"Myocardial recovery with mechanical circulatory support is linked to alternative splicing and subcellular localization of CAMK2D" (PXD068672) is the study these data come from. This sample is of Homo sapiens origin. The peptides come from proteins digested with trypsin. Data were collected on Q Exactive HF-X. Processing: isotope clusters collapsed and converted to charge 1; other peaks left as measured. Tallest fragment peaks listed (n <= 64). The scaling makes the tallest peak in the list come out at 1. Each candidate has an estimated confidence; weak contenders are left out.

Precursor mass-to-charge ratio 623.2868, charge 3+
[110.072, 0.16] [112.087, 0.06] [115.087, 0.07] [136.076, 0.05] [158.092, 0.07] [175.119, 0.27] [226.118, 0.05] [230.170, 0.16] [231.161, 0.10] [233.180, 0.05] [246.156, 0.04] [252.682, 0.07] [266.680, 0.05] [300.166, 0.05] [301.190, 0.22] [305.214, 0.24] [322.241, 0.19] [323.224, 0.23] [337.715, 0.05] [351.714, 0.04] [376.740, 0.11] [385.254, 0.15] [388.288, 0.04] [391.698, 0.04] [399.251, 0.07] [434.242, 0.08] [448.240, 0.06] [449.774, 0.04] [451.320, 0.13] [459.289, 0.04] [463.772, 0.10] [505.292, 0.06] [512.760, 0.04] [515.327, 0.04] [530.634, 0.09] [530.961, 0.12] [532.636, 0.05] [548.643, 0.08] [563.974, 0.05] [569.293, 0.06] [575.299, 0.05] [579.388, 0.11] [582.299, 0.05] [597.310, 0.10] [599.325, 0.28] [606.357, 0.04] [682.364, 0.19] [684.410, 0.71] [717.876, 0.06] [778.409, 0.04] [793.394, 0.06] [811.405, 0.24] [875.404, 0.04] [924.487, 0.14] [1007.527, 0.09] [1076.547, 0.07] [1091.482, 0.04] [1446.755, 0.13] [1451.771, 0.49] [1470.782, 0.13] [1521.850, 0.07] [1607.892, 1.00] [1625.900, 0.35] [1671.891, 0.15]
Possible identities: {"[+304.2071]-RAS[+79.9663]T[+79.9663]IEM[+15.9949]PQQAR": "99%"}
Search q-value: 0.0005
Protein: Phospholamban (PLN, P26678)
Organism: Homo sapiens
Neutral mass: 1866.839 Da
Explained peaks:
[110.072, 0.16][none] [112.087, 0.06][imm R-NH3] [115.087, 0.07][none] [136.076, 0.05][none] [158.092, 0.07][y1-NH3] [175.119, 0.27][y1] [226.118, 0.05][none] [230.170, 0.16][none] [231.161, 0.10][b1(2+)] [233.180, 0.05][none] [246.156, 0.04][y2] [252.682, 0.07][none] [266.680, 0.05][b2(2+)] [300.166, 0.05][y5(2+)] [301.190, 0.22][b3-H3PO4(2+)] [305.214, 0.24][whole tag] [322.241, 0.19][none] [323.224, 0.23][none] [337.715, 0.05][none] [351.714, 0.04][none] [376.740, 0.11][none] [385.254, 0.15][none] [388.288, 0.04][none] [391.698, 0.04][b4-H3PO4(2+)] [399.251, 0.07][none] [434.242, 0.08][none] [448.240, 0.06][b5-H3PO4(2+)] [449.774, 0.04][none] [451.320, 0.13][none] [459.289, 0.04][none] [463.772, 0.10][none] [505.292, 0.06][none] [512.760, 0.04][b6-H3PO4(2+)] [515.327, 0.04][b2-NH3] [530.634, 0.09][none] [530.961, 0.12][none] [532.636, 0.05][none] [548.643, 0.08][none] [563.974, 0.05][none] [569.293, 0.06][none] [575.299, 0.05][none] [579.388, 0.11][none] [582.299, 0.05][y5-NH3] [597.310, 0.10][none] [599.325, 0.28][y5] [606.357, 0.04][none] [682.364, 0.19][y6-CH4SO] [684.410, 0.71][none] [717.876, 0.06][none] [778.409, 0.04][none] [793.394, 0.06][none] [811.405, 0.24][y7-CH4SO] [875.404, 0.04][y7] [924.487, 0.14][y8-CH4SO] [1007.527, 0.09][none] [1076.547, 0.07][none] [1091.482, 0.04][none] [1446.755, 0.13][none] [1451.771, 0.49][none] [1470.782, 0.13][none] [1521.850, 0.07][none] [1607.892, 1.00][none] [1625.900, 0.35][none] [1671.891, 0.15][none]